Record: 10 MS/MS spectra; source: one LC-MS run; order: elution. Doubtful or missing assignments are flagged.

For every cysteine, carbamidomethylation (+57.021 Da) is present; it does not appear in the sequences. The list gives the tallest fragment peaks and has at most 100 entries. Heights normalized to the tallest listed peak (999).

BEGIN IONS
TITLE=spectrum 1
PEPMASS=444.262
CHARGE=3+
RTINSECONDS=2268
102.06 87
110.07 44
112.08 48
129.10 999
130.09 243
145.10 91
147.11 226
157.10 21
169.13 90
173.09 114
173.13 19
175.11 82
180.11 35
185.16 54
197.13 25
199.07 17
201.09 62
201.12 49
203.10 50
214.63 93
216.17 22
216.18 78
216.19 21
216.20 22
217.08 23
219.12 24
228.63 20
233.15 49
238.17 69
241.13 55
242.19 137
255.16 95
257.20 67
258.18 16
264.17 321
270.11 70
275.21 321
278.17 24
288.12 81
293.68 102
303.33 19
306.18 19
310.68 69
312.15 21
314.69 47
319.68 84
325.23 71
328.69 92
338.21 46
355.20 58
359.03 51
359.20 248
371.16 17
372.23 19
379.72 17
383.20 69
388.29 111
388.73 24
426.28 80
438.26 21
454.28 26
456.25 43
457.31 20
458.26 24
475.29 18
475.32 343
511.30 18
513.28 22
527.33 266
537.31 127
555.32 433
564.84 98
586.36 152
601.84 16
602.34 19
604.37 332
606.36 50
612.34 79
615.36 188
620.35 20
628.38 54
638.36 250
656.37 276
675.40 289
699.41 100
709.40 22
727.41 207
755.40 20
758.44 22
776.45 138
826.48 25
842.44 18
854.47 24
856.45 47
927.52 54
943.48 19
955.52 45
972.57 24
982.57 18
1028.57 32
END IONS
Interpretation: not identified

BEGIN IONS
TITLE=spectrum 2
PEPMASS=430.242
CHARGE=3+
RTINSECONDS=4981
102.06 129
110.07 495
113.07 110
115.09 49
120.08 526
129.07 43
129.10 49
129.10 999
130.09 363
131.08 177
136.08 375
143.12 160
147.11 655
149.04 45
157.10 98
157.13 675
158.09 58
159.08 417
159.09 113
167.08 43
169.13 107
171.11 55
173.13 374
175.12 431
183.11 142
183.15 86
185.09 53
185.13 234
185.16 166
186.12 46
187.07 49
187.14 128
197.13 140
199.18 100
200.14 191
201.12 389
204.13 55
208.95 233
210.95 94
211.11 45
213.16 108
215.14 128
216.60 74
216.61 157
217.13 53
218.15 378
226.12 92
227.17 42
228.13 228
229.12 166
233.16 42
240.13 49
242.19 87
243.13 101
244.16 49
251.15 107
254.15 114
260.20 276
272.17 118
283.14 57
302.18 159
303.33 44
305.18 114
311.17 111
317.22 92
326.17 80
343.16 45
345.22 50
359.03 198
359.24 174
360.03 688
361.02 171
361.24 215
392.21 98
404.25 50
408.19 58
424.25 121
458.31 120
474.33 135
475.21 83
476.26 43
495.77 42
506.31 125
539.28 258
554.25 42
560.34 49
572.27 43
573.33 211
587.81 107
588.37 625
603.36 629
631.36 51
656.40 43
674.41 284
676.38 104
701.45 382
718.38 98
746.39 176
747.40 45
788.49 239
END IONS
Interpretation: IPSGSKDPFALR isolated at M+1, secure
Mods: none
Theoretical neutral mass: 1286.6983 Da
Backbone bonds with an ion: 8 of 11
Marked peaks:
603.36: y5
120.08: F immonium
175.12: y1
539.28: y10^2
359.24: y3
302.18: y5^2
506.31: y4
587.81: y11^2
718.38: y6
392.21: y11^3
183.15: a2
158.09: y1-NH3
495.77: y9^2

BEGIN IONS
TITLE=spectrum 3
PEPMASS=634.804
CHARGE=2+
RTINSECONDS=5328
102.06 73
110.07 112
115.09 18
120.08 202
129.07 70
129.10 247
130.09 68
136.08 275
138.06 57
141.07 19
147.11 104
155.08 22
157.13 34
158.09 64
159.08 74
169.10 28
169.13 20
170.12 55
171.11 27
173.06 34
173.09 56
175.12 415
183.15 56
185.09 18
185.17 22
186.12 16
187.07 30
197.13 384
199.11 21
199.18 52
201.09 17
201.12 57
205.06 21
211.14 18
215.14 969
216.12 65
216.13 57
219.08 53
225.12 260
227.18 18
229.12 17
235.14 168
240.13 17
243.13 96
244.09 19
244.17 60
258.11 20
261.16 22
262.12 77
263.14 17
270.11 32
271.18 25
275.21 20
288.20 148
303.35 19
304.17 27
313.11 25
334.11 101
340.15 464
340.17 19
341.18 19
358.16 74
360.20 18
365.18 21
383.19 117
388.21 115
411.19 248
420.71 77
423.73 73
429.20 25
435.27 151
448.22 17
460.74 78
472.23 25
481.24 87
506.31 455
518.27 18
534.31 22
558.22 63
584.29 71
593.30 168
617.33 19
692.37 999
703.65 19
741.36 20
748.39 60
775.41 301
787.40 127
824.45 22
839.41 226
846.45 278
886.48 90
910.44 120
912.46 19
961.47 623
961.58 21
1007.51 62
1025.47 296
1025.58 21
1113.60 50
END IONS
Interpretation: EIDAM(+15.99)GEAFIR isolated at M+1, secure
Mods: oxidation on M5
Theoretical neutral mass: 1266.5914 Da
Backbone bonds with an ion: 8 of 10
Marked peaks:
692.37: y6
215.14: a2
961.47: y9-CH4SO
340.15: b3-H2O
506.31: y4
175.12: y1
775.41: y7-CH4SO
1025.47: y9
846.45: y8-CH4SO
225.12: b2-H2O
411.19: b4-H2O
839.41: y7
120.08: F immonium
435.27: y3
288.20: y2
910.44: y8
334.11: int(DAM(+15.99))
243.13: b2
358.16: b3
159.08: int(DA-CO)
102.06: a1
158.09: y1-NH3
558.22: b5-H2O
201.12: int(ID-CO)
173.09: int(EA-CO)
219.08: int(AM(+15.99))
187.07: int(DA)
429.20: b4
271.18: y2-NH3
261.16: int(FI)
205.06: int(M(+15.99)G)
258.11: int(GEA)
201.09: int(EA)
229.12: int(ID)

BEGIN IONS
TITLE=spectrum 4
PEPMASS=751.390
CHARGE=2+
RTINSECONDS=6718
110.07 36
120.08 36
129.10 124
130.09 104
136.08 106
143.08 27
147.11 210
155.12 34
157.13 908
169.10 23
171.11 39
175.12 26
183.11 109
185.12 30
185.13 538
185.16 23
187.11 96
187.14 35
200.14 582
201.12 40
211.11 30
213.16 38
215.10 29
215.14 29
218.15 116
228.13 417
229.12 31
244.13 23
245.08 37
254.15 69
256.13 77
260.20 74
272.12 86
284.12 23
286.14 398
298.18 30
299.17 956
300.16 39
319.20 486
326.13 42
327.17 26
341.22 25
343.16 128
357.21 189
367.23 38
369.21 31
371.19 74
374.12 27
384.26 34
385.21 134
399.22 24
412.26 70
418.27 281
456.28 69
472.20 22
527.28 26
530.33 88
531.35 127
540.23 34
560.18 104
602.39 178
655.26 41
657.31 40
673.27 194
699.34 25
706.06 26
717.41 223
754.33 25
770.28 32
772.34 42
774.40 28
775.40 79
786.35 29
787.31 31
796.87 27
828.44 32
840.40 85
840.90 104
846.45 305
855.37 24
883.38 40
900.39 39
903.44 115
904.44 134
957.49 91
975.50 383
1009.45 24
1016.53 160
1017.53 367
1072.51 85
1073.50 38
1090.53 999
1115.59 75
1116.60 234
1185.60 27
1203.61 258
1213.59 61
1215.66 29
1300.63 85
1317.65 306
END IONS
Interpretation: unknown

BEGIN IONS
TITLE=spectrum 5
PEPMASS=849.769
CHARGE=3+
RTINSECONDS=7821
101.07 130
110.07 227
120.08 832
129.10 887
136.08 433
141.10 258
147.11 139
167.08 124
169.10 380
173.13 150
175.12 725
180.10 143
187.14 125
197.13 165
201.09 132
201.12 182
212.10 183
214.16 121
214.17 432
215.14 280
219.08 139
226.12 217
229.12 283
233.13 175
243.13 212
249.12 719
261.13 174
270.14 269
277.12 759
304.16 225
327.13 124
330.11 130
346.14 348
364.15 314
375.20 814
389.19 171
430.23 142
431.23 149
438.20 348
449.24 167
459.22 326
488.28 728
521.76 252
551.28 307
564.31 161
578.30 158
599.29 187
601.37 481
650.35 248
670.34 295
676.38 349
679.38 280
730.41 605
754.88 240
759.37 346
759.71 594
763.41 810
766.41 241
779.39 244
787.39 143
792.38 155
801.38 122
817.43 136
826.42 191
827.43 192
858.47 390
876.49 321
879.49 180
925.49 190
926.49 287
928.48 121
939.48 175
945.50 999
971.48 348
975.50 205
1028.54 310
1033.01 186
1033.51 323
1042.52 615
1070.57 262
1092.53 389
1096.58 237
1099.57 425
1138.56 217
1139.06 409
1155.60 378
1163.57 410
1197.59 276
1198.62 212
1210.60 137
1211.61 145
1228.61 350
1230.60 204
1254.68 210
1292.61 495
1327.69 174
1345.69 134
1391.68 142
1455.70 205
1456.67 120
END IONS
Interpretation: FESIKPPQDIVEAM(+15.99)SQEIIAER isolated at M+1, secure
Mods: oxidation on M14
Theoretical neutral mass: 2545.2734 Da
Backbone bonds with an ion: 16 of 21
Marked peaks:
945.50: y8
120.08: F immonium
375.20: y3
277.12: b2
488.28: y4
175.12: y1
249.12: a2
1042.52: b9
730.41: y6
1292.61: y11
601.37: y5
1099.57: y10-CH4SO
1163.57: y10
858.47: y7
1092.53: y9
1155.60: b10
1228.61: y11-CH4SO
438.20: int(PPQD)
346.14: b3-H2O
971.48: y17^2
459.22: b4-H2O
364.15: b3
1028.54: y9-CH4SO
551.28: int(PPQDI)
229.12: int(DI)
215.14: int(EI-CO)
521.76: b9^2
650.35: int(PPQDIV)
304.16: y2
226.12: int(PQ)
243.13: int(EI)
1254.68: b11
201.12: int(SI)
939.48: y17-CH4SO^2
1327.69: y12-CH4SO
578.30: b10^2
173.13: int(SI-CO)
1391.68: y12
219.08: int(AM(+15.99))
201.09: int(EA)
101.07: Q immonium

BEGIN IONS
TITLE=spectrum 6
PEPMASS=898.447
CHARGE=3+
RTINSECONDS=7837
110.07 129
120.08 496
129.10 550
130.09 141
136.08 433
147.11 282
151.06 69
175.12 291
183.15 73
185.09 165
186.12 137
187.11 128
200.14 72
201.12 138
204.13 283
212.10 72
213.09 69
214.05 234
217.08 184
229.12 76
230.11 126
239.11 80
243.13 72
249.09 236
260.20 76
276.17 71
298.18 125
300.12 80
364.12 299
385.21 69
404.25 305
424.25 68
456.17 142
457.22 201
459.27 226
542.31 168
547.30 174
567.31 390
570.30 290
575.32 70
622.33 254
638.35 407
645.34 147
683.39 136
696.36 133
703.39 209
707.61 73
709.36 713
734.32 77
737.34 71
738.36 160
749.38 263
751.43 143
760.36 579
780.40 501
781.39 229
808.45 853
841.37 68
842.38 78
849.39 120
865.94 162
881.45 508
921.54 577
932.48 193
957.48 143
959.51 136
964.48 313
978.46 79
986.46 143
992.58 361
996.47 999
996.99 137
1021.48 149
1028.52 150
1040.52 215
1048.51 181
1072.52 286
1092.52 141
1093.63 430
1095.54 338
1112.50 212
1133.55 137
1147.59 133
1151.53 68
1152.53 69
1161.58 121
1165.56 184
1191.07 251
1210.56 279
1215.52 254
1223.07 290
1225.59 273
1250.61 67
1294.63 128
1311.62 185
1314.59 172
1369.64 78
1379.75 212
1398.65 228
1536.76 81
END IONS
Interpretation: FKEVASSPLSTFSTDVDTASYANVR isolated at M+1, secure
Mods: none
Theoretical neutral mass: 2691.3028 Da
Backbone bonds with an ion: 16 of 24
Marked peaks:
996.47: y9
709.36: y6
881.45: y8
780.40: y7
120.08: F immonium
136.08: Y immonium
1095.54: y10
175.12: y1
1210.56: y11
749.38: b7
622.33: y5
1398.65: y13
459.27: y4
1311.62: y12
959.51: b9
1147.59: b11
298.18: int(SPL)
978.46: y9-H2O
276.17: b2
575.32: b5
385.21: int(SSPL)
1250.61: b24-H2O^2

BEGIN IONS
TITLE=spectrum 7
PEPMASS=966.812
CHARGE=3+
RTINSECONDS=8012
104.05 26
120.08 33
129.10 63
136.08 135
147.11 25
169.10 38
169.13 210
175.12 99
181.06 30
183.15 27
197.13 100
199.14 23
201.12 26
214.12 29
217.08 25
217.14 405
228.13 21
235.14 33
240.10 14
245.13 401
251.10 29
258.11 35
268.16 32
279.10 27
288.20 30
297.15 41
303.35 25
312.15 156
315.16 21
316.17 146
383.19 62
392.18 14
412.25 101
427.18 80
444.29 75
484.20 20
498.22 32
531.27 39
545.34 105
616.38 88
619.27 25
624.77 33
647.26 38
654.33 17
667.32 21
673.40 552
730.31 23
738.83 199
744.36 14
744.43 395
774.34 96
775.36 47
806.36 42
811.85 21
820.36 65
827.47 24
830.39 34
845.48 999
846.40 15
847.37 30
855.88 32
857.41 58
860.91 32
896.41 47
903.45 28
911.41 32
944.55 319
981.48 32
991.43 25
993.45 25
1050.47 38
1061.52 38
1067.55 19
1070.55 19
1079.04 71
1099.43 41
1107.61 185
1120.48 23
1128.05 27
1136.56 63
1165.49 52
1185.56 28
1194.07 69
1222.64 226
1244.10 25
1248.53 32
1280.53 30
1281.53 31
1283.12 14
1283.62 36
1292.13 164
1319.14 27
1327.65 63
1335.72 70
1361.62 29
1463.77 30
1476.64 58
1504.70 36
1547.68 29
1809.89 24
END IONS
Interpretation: IMAP(+15.99)VDNGYKTDEQLDFVTAGATGLVR isolated at M+1, probable
Mods: oxidation on P4
Theoretical neutral mass: 2896.4277 Da
Backbone bonds with an ion: 11 of 26
Marked peaks:
845.48: y9
673.40: y7
217.14: a2
245.13: b2
744.43: y8
944.55: y10
316.17: b3
136.08: Y immonium
545.34: y5
175.12: y1
616.38: y6
444.29: y4
1283.62: y24-NH3^2 isotope
258.11: int(EQ)
120.08: F immonium
104.05: M immonium
201.12: int(VT)
217.08: int(TD)
827.47: y9-H2O
846.40: b15^2
1283.12: y24-NH3^2
240.10: int(EQ-H2O)

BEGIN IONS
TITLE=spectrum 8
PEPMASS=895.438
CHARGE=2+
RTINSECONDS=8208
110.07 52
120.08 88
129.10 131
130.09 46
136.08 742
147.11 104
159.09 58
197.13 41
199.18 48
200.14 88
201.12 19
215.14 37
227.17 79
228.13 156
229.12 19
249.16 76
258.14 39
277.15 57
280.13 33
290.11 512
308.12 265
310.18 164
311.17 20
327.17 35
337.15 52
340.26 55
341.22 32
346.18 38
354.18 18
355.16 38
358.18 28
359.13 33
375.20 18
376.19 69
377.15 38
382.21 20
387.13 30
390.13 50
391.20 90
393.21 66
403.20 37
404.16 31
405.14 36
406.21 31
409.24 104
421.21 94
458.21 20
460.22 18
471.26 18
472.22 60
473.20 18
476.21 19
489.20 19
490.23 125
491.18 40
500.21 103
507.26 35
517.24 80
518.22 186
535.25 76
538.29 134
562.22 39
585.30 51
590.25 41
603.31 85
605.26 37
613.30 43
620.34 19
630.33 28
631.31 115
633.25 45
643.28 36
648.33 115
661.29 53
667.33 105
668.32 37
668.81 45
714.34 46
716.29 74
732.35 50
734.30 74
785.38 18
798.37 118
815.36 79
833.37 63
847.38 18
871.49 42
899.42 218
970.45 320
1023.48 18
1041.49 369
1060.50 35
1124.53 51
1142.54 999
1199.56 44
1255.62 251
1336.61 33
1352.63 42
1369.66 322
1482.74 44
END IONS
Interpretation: unidentified

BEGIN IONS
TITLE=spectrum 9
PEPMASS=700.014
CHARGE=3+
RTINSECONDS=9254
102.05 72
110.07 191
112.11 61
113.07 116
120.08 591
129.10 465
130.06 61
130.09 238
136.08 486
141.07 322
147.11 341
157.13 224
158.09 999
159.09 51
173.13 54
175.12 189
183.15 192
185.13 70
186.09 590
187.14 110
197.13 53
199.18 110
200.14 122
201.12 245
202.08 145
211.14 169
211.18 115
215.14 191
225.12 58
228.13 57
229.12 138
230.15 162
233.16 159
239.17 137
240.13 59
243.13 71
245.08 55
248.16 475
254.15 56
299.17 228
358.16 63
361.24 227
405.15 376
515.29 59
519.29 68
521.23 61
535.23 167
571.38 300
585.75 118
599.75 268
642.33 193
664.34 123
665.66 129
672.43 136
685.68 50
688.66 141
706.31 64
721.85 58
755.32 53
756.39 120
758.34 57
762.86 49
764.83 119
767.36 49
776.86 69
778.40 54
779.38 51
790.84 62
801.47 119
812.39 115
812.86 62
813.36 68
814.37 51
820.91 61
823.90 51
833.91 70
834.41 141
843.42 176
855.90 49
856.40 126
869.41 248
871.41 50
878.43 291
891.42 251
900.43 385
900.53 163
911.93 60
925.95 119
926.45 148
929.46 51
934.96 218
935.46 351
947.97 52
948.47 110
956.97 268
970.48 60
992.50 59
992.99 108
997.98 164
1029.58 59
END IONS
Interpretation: NALDELDFLEVETPIITK and a calcium ion in place of two protons (+37.947 Da), position not fixed by the fragments, probable
Marked peaks:
158.09: a2
120.08: F immonium
186.09: b2
248.16: y2
129.10: y1-H2O
900.43: y15^2
147.11: y1
571.38: y5
956.97: y16^2
891.42: y15-H2O^2
130.09: y1-NH3
299.17: b3
361.24: y3
900.53: y8
230.15: y2-H2O
834.41: y14-NH3^2
672.43: y6
801.47: y7
948.47: y16-NH3^2
102.05: E immonium
833.91: y14-H2O^2
358.16: int(LDE)
515.29: y9^2
992.50: y17^2
1029.58: y9
721.85: y12^2
778.40: y13^2
947.97: y16-H2O^2

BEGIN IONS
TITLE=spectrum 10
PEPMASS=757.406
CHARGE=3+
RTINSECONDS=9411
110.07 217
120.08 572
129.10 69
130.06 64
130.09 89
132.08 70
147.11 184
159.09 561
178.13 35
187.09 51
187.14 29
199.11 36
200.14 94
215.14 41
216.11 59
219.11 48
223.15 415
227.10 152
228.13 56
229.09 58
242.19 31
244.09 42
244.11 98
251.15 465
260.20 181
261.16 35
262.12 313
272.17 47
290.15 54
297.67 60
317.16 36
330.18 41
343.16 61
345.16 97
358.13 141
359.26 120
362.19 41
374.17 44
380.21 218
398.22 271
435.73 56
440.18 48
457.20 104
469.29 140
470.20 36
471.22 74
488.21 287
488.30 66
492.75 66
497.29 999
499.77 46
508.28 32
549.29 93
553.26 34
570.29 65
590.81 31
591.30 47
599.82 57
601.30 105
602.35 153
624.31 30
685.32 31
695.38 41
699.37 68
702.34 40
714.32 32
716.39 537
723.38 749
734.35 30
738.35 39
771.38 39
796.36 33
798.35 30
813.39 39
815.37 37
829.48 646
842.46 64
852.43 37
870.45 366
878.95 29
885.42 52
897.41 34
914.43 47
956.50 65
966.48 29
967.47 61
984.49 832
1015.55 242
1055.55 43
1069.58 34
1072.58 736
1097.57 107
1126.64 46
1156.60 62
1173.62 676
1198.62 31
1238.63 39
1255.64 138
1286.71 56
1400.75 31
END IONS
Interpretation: no confident match

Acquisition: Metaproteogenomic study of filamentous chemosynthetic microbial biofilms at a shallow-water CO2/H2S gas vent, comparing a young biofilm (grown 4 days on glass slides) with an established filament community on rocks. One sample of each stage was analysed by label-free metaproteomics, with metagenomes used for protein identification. Experimental condition: organism: microbial mat metagenome (Epsilon- and Gammaproteobacteria); material: filamentous microbial biofilm; setting: shallow-water marine gas vent, about 3 m depth; extract: total protein, Laemmli buffer and urea, in-gel trypsin digest; method: label-free nanoLC-MS/MS, C18, Q Exactive HF, data-dependent acquisition. Enzyme used for proteolysis: trypsin.